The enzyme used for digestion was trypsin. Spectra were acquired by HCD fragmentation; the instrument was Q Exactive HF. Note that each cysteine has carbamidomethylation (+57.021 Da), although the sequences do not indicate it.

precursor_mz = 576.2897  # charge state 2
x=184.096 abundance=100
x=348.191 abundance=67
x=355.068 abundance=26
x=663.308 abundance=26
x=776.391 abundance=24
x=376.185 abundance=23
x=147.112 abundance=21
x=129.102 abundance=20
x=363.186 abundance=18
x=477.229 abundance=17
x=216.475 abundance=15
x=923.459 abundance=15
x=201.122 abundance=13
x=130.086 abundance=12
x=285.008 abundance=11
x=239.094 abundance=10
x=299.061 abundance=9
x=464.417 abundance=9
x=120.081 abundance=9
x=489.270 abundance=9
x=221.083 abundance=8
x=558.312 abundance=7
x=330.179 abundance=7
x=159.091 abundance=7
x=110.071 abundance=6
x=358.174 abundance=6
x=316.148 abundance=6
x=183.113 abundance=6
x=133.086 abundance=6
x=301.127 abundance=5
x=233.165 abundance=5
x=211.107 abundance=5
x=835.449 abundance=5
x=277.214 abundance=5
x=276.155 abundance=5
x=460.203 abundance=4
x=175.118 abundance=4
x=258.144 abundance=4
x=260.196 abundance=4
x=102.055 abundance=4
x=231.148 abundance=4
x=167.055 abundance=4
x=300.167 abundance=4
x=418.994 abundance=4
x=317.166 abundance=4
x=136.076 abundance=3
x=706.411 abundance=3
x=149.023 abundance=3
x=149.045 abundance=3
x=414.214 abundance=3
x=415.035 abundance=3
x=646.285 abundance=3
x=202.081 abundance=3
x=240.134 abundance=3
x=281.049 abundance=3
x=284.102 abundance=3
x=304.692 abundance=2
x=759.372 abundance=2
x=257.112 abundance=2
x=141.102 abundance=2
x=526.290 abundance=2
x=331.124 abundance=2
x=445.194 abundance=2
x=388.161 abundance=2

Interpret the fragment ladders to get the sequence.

The 2+ precursor ion, m/z 576.2897, has neutral mass 1150.565 Da.

y series (read from the C-terminus; start 19.018, water plus a proton):
y1 147.112: +128.094 = K
y2 276.155: +129.043 = E
y3 363.186: +87.031 = S
y4 477.229: +114.043 = N
y5 663.308: +186.079 = W
y6 776.391: +113.083 = L/I
y7 923.459: +147.068 = F
End of the y ladder to MH+: 228.11 = perhaps D + L/I, or E + V, or M + P (order unknown)

Beginning at a proton (1.007), read the b ions from the N-terminus:
b(n) 376.185: +375.178 = a gap, not read here
b(n) 489.270: +113.085 = L/I

From these steps alone: (228.11 Da)FLWNSEK. Mass does not tell L from I, so L stands for either.

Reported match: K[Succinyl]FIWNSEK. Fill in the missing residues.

228.11: K[Succinyl], 228.111 by calculation
The whole peptide comes to 1150.566 Da, against 1150.565 measured.

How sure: confident
Assignments: 147.112 (y1), 276.155 (y2), 363.186 (y3), 477.229 (y4), 663.308 (y5), 776.391 (y6), 923.459 (y7), 376.185 (b2), 489.270 (b3), 129.102 (y1-H2O), 130.086 (y1-NH3), 258.144 (y2-H2O), 460.203 (y4-NH3), 646.285 (y5-NH3), 759.372 (y6-NH3), 358.174 (b2-H2O), 201.122 (a1), 348.191 (a2), 202.081 (internal-NS), 300.167 (internal-IW), 301.127 (internal-WN), 331.124 (internal-NSE), 388.161 (internal-WNS), 414.214 (internal-IWN), 102.055 (imm. E), 120.081 (imm. F), 159.091 (imm. W)